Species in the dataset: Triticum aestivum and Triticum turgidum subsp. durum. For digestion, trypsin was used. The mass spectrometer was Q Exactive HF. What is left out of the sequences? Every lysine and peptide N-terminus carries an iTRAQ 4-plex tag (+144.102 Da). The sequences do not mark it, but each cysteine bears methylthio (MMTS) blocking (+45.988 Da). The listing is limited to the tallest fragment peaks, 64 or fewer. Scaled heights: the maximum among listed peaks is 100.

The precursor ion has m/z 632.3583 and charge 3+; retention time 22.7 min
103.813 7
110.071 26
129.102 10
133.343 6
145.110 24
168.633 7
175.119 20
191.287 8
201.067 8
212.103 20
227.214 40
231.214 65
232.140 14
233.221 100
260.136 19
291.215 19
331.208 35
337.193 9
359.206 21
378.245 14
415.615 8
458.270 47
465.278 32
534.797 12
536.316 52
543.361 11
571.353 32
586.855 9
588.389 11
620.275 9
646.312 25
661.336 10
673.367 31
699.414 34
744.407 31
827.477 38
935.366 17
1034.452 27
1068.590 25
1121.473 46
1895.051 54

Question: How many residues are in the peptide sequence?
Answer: Residue count: 15.

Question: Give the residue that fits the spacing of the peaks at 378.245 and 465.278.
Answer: A residue mass of 87.032, that of serine (S), matches the observed gap of 87.033.

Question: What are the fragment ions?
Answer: y(1) at 291.215; y(2) at 378.245; y(3) at 465.278; y(4) at 536.316; y(5) at 673.367; y(5)++ at 337.193; y(6) at 744.407; y(9) at 1068.590; y(9)++ at 534.797; b(1) at 260.136; b(2) at 359.206; b(3) at 458.270; b(4) at 571.353; b(5) at 699.414; b(6) at 827.477; a(1) at 232.140; a(2) at 331.208; a(4) at 543.361; precursor at 1895.051; int. PN at 212.103; immonium H at 110.071; tag ion at 145.110

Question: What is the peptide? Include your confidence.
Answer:
#1 DVVLQQPNIAHASSK (99%)